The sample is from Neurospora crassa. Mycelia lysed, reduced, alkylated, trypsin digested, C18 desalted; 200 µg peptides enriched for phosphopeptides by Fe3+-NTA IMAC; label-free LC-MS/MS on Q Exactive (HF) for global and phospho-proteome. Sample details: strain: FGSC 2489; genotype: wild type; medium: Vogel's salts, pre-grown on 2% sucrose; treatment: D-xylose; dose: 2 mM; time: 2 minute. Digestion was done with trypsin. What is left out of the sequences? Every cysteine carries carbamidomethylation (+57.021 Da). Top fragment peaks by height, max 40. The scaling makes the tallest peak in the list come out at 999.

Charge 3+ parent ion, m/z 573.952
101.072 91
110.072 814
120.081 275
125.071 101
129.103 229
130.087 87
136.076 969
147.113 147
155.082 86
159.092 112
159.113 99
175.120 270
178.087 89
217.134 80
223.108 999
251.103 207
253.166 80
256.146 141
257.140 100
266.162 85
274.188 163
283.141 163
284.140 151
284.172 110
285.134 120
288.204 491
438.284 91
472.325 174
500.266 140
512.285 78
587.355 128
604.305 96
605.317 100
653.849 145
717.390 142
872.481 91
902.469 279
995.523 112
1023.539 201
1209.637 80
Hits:
1. SYYPWMGRPGQLHK (good)
PTMs: none
Elemental formula: C80H114N22O19S
Theoretical neutral mass: 1718.8351 Da
Bond coverage: 6 of 13
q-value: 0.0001
From protein: Tryptophan synthase (trp-3, P13228)
Residues: 352-365
Protein's organism: Neurospora crassa
Order taken from the database: S1-Y2, M6-L12
Fragment ions: a2 223.108; immonium Y 136.076; immonium H 110.072; y1-H2O 129.103; b2 251.103; y9 1023.539; PGQ internal 283.141; PW internal 284.140; y1 147.113; y11 2+ 653.849; PW-CO internal 256.146; immonium W 159.092; y2 284.172; y10 2+ 605.317; immonium Q 101.072; y1-NH3 130.087; PG internal 155.082; y2-H2O 266.162; y10 1209.637; y9 2+ 512.285